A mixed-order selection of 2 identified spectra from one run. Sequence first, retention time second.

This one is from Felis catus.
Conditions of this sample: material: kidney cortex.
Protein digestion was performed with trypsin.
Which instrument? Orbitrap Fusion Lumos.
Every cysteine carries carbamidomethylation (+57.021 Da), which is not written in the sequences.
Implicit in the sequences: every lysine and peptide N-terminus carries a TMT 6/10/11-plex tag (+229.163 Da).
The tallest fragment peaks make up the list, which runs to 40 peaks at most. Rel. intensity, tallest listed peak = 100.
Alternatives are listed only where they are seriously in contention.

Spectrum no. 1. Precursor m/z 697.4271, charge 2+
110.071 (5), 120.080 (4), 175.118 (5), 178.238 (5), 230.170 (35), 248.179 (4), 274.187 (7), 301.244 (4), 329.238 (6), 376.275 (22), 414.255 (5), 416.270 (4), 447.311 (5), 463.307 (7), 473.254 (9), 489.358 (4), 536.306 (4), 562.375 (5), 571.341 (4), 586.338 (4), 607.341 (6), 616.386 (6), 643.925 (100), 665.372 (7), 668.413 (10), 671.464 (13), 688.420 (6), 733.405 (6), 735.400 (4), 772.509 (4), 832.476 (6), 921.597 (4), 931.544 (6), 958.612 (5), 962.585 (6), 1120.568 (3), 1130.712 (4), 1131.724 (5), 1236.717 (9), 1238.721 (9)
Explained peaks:
376.275 y1
463.307 y2
562.375 y3
921.597 y6
473.254 b2
586.338 b3
733.405 b4
832.476 b5
931.544 b6
688.420 p-H2O²⁺
120.080 F immonium
230.170 intact tag
Call: QDLFVVSK, 99%
RT: 110.2 min

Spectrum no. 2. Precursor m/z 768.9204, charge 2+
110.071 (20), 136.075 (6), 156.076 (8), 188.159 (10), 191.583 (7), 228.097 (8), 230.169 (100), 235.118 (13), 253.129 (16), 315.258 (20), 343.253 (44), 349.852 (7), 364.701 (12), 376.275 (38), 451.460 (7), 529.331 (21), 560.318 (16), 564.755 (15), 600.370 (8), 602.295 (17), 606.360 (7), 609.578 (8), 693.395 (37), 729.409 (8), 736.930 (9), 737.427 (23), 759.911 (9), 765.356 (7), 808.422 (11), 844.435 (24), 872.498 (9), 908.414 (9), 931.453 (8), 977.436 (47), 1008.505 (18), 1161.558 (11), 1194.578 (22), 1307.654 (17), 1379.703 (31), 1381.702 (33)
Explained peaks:
376.275 y1
606.360 y3
693.395 y4
808.422 y5
1008.505 y7
1194.578 y8
343.253 b1
529.331 b2
600.370 b3
729.409 b4
844.435 b5
1161.558 b8
315.258 a1
759.911 p-H2O²⁺
230.169 intact tag
Call: LWAEDSTEK, 99%
RT: 79.7 min